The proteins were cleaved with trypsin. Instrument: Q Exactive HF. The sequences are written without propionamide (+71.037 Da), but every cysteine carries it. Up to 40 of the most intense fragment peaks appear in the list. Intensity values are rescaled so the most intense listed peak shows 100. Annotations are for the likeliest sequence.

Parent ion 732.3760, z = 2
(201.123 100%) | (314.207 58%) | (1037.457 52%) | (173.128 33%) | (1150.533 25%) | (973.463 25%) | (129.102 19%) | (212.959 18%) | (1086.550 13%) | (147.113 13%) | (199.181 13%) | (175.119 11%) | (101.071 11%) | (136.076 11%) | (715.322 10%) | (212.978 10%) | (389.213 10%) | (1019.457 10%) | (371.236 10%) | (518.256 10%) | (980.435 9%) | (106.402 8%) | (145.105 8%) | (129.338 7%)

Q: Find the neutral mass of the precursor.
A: Computed: 1462.737 Da. Method: (m/z − 1.00728) × 2.

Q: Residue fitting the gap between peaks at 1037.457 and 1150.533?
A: The two peaks differ by 113.076; this matches leucine or isoleucine (L/I), residue mass 113.084.

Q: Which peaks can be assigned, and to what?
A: 147.11 y1; 389.21 y3; 518.26 y4; 980.44 y8; 1037.46 y9; 1150.53 y10; 201.12 b2; 314.21 b3; 129.10 y1-18; 973.46 y9-64; 173.13 a2; 101.07 Q immonium

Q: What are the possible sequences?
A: SLLLGTDM[Oxidation]VENQK
Estimated confidence: confident

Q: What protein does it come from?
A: Pyridine nucleotide-disulfide oxidoreductase domain-containing protein 2 (PYROXD2, Q3MHH6), residues 134 to 146.